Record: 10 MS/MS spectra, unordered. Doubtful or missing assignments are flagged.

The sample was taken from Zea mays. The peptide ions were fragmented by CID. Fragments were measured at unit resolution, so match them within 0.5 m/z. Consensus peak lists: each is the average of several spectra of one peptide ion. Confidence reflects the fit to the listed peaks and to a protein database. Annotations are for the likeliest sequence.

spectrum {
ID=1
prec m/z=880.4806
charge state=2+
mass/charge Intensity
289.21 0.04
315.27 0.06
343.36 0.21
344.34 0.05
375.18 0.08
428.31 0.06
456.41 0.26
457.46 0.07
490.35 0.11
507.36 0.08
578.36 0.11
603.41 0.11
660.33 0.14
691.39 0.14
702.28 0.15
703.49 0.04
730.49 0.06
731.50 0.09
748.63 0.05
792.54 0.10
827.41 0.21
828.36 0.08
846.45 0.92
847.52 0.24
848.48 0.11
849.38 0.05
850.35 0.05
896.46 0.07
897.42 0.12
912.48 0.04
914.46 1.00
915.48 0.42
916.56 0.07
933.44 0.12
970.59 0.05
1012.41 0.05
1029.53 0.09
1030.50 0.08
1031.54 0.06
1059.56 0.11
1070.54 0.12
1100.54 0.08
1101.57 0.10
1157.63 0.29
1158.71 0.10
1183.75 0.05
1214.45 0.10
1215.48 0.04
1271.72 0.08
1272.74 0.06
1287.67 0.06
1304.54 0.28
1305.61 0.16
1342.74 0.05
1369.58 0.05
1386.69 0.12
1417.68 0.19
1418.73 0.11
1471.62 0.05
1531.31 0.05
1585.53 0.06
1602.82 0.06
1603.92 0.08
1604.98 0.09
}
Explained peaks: 289.21 = y2; 730.49 = y6; 827.41 = y7; 914.46 = y8; 1029.53 = y9; 1100.54 = y10; 1157.63 = y11; 1304.54 = y12; 1417.68 = y13; 343.36 = b1; 456.41 = b2; 603.41 = b3; 660.33 = b4; 731.50 = b5; 846.45 = b6; 933.44 = b7; 1101.57 = b9; 1214.45 = b10; 1342.74 = b11; 1471.62 = b12; 896.46 = y8-H2O; 897.42 = y8-NH3; 1287.67 = y12-NH3; 315.27 = a1; 428.31 = a2; 457.46 = b2 13C; 828.36 = y7 13C; 847.52 = b6 13C; 915.48 = y8 13C; 1158.71 = y11 13C; 1215.48 = b10 13C; 1305.61 = y12 13C; 1418.73 = y13 13C
Candidate sequences:
1) [+229.1629]-LIFGADSPAIQENR (very strong, 99%)
Intensity explained: 71% | Order not fixed by the main ion series: N13-R14

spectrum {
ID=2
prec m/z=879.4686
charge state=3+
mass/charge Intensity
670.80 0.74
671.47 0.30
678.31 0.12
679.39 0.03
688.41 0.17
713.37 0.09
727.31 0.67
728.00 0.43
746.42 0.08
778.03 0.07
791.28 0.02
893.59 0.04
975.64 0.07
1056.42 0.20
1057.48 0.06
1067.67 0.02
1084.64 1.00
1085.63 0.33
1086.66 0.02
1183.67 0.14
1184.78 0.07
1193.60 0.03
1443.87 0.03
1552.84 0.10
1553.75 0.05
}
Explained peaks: 688.41 = y4; 1084.64 = y8; 1183.67 = y9; 1443.87 = y11; 791.28 = y12++; 678.31 = b3; 893.59 = b5; 1056.42 = b6; 1193.60 = b7; 670.80 = b8++; 727.31 = b9++; 1552.84 = b10; 1067.67 = y8-NH3; 713.37 = y11-H2O++; 679.39 = b3 13C; 1057.48 = b6 13C; 1085.63 = y8 13C; 1184.78 = y9 13C; 1553.75 = b10 13C
Candidate sequences:
1) [+229.1629]-WFDTNYHFIVPELGPNTK[+229.1629] (strong, 90%)
Intensity explained: 80% | Order not fixed by the main ion series: W1-D3, T4-N5, P11-G14, P15-K18

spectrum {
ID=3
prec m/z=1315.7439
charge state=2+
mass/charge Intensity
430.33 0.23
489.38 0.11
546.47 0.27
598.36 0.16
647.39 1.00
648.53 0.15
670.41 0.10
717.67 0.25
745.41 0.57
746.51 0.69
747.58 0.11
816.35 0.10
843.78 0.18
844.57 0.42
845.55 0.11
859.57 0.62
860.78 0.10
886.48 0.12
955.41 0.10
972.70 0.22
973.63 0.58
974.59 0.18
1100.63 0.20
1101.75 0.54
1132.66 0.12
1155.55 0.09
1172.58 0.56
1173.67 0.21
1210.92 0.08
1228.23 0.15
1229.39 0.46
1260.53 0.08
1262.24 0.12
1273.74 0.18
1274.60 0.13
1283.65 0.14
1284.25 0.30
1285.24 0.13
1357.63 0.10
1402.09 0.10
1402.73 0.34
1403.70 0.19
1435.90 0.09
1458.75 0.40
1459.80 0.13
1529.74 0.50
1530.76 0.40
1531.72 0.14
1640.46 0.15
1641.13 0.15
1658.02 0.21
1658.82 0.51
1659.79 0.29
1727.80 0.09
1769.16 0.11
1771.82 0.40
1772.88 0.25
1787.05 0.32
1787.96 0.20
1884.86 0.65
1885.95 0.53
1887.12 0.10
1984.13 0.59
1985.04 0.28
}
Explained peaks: 489.38 = y2; 546.47 = y3; 647.39 = y4; 746.51 = y5; 859.57 = y6; 972.70 = y7; 1100.63 = y8; 1357.63 = y10; 1458.75 = y11; 1529.74 = y12; 1658.02 = y13; 1787.05 = y14; 430.33 = b2; 598.36 = b4; 745.41 = b5; 844.57 = b6; 973.63 = b7; 1101.75 = b8; 1172.58 = b9; 1273.74 = b10; 1402.73 = b11; 1658.82 = b13; 1771.82 = b14; 1884.86 = b15; 1984.13 = b16; 670.41 = y10-H2O++; 955.41 = b7-H2O; 1155.55 = b9-NH3; 816.35 = a6; 648.53 = y4 13C; 747.58 = y5 13C; 845.55 = b6 13C; 974.59 = b7 13C; 1173.67 = b9 13C; 1274.60 = b10 13C; 1403.70 = b11 13C; 1459.80 = y11 13C; 1659.79 = b13 13C; 1772.88 = b14 13C; 1787.96 = y14 13C; 1985.04 = b16 13C
Candidate sequences:
1) [+229.1629]-EAPAFVEQATEQQILVTGIK[+229.1629] (very strong, 99%)
Intensity explained: 76% | Protein: ATP synthase subunit beta, mitochondrial (ATPB, P19023) | Location: 191-210 | Species: Zea mays | Order not fixed by the main ion series: E1-A2, P3-A4, I19-K20

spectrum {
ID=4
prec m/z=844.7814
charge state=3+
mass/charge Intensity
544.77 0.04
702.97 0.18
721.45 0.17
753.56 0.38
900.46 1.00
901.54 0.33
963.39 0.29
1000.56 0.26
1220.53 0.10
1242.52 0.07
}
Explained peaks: 753.56 = y7; 900.46 = y8; 1220.53 = b9; 702.97 = b11++; 901.54 = y8 13C
Candidate sequences:
1) [+229.1629]-VELPPNPEDALEVFVDGHAVR (weak, 60%)

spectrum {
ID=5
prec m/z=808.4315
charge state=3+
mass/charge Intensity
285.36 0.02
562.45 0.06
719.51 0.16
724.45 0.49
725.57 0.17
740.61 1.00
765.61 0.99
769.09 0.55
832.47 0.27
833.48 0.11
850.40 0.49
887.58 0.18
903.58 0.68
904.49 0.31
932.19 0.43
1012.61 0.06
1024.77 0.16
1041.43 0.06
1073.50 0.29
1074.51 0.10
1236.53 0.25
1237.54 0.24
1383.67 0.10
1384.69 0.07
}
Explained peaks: 724.45 = y4; 887.58 = y5; 1073.50 = y7; 1236.53 = y8; 1383.67 = y9; 1041.43 = y16++; 719.51 = b5; 832.47 = b6; 903.58 = b7; 740.61 = b11++; 769.09 = b12++; 850.40 = b13++; 932.19 = b14++; 1024.77 = b16++; 1012.61 = a8; 725.57 = y4 13C; 833.48 = b6 13C; 904.49 = b7 13C; 1074.51 = y7 13C; 1237.54 = y8 13C; 1384.69 = y9 13C
Candidate sequences:
1) [+229.1629]-LFTAGIAHFYEGYYANK[+229.1629] (very strong, 99%)
Intensity explained: 85% | Order not fixed by the main ion series: F2-G5, A15-N16

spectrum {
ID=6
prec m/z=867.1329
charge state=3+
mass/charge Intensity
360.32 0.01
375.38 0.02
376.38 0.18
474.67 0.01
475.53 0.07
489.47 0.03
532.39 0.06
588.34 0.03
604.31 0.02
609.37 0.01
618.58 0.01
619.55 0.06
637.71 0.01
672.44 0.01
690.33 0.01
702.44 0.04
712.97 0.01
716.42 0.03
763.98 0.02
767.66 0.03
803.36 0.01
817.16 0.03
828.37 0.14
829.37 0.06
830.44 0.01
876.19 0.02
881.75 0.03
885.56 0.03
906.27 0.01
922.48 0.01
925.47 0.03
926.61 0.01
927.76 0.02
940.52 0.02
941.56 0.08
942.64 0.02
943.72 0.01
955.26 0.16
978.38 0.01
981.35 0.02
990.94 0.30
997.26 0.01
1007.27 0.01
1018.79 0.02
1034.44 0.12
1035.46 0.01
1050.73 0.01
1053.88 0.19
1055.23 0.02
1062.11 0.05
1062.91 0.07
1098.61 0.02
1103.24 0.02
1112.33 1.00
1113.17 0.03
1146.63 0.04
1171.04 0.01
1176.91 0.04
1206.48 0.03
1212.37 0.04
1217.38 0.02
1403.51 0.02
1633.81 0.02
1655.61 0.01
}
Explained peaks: 376.38 = y1; 475.53 = y2; 532.39 = y3; 619.55 = y4; 1146.63 = b8; 702.44 = b11++; 1633.81 = b13; 955.26 = b15++; 990.94 = b16++; 1034.44 = b17++; 1112.33 = b19++
Candidate sequences:
1) [+229.1629]-VYGLNEIQAGEMVEFASGVK[+229.1629] (strong, 90%)
Intensity explained: 57% | Protein: ATP synthase subunit alpha, mitochondrial (ATPA, P05494) | Location: 43-62 | Species: Zea mays | Order not fixed by the main ion series: V1-Q8, A9-E11, M12-V13, E14-F15

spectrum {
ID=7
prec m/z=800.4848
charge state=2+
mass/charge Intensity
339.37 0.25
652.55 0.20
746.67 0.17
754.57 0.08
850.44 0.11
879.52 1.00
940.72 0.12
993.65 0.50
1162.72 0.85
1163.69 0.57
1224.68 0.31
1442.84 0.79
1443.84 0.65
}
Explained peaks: 879.52 = y5; 1162.72 = y8; 1224.68 = b9; 746.67 = y4-H2O; 339.37 = a1; 1163.69 = y8 13C
Candidate sequences:
1) [+229.1629]-HAGIIDIQFK[+229.1629] (strong, 90%)
Intensity explained: 56% | Order not fixed by the main ion series: H1-A2, G3-I5, D6-F9

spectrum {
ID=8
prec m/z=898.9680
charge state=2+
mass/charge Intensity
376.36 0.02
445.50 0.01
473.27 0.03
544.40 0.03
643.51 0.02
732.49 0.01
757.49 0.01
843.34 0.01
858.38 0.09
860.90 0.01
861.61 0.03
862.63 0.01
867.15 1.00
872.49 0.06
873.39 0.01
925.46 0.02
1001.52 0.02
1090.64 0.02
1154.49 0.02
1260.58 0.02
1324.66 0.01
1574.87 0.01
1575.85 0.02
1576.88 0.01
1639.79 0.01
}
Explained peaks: 376.36 = y1; 925.46 = y5; 473.27 = b3; 544.40 = b4; 643.51 = b5; 757.49 = b6; 872.49 = b7; 1001.52 = b8; 873.39 = b7 13C
Candidate sequences:
1) [+229.1629]-SGVAVNDEC[+57.0215]M[+15.9949]LK[+229.1629] (strong, 90%)
Intensity explained: 14% | Protein: Actin-depolymerizing factor 3 (ADF3, Q41764) | Location: 6-17 | Species: Zea mays | Order not fixed by the main ion series: S1-V3, C9-L11

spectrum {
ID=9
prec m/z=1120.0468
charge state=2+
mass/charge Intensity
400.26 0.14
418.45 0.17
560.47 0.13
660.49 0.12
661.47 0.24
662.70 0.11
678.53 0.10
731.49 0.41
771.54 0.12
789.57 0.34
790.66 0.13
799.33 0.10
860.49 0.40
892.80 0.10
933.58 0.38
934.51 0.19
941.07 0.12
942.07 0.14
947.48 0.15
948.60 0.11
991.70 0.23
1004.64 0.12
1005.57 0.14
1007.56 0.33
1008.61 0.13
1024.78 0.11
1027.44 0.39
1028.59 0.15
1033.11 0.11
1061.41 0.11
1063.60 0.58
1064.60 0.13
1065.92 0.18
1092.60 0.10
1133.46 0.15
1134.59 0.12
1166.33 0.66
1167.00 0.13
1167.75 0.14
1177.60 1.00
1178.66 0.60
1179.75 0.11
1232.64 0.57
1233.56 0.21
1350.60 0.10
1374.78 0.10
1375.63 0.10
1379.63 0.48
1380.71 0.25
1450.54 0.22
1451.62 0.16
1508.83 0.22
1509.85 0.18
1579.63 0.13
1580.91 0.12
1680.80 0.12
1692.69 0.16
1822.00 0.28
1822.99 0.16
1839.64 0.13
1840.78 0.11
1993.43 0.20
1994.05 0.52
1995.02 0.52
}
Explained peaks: 418.45 = y4; 660.49 = y6; 731.49 = y7; 1007.56 = y9; 1177.60 = y11; 1379.63 = y13; 560.47 = b3; 661.47 = b4; 789.57 = b5; 947.48 = b7; 1232.64 = b10; 1508.83 = b12; 1822.00 = b15; 1994.05 = b17; 771.54 = b5-H2O; 400.26 = b2 or y4-H2O; 860.49 = y8 or b6; 790.66 = b5 13C; 948.60 = b7 13C; 1008.61 = y9 13C; 1178.66 = y11 13C; 1233.56 = b10 13C; 1380.71 = y13 13C; 1509.85 = b12 13C; 1822.99 = b15 13C; 1995.02 = b17 13C
Candidate sequences:
1) [+229.1629]-GLC[+57.0215]TQASDAVFEALEGDAR (very strong, 99%)
Intensity explained: 55% | Order not fixed by the main ion series: G1-C3, A9-V10, F11-E12, L14-E15, G16-D17, A18-R19

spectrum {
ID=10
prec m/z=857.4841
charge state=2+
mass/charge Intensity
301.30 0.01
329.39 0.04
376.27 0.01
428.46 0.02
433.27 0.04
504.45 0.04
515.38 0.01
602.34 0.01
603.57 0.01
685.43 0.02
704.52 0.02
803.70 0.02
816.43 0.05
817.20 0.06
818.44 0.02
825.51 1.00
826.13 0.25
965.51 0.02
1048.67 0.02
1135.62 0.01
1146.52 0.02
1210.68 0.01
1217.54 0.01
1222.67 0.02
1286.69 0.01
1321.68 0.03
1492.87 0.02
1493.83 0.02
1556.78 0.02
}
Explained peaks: 376.27 = y1; 433.27 = y2; 504.45 = y3; 704.52 = y5; 329.39 = b1; 428.46 = b2; 1210.68 = b9; 1321.68 = b11-NH3
Candidate sequences:
1) [+229.1629]-VVSSM[+15.9949]FNTVAGK[+229.1629] (strong, 90%)
Intensity explained: 12% | Order not fixed by the main ion series: S3-N7, T8-V9